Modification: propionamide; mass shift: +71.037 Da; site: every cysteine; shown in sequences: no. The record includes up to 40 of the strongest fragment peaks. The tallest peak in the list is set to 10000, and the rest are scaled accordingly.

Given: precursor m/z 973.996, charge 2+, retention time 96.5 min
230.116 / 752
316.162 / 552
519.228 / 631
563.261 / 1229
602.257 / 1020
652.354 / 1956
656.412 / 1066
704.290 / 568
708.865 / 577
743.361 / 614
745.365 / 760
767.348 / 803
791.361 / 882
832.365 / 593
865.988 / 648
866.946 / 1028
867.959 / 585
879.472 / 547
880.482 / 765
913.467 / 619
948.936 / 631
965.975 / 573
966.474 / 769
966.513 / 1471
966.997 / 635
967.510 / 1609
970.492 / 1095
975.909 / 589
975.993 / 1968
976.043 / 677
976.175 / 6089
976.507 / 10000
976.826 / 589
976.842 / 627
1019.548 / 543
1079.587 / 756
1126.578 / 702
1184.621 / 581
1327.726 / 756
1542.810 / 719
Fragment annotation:
652.354,y6
879.472,y8
966.513,y9
1079.587,y10
1327.726,y12
1542.810,y15
519.228,b5
767.348,b7
602.257,b6-H2O
967.510,y9 M+1
Candidates, best first:
  EFQGGTFTISNLGMFGIK	0.90
Modifications: none
Explained intensity: 22%
Protein match: Dihydrolipoyllysine-residue acetyltransferase component of pyruvate dehydrogenase complex, mitochondrial (DLAT, P10515)
Measured neutral mass: 1945.977 Da
Residues whose order the peaks leave open: E1-Q3, N11-L12, G13-K18

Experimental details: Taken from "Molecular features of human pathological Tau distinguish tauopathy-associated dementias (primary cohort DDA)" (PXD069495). Sample: Homo sapiens. Conditions of this sample: material: cerebral cortex; clinical group: chronic traumatic encephalopathy; extract: sarkosyl-insoluble fraction. The peptides come from proteins digested with trypsin. Instrument = timsTOF Pro.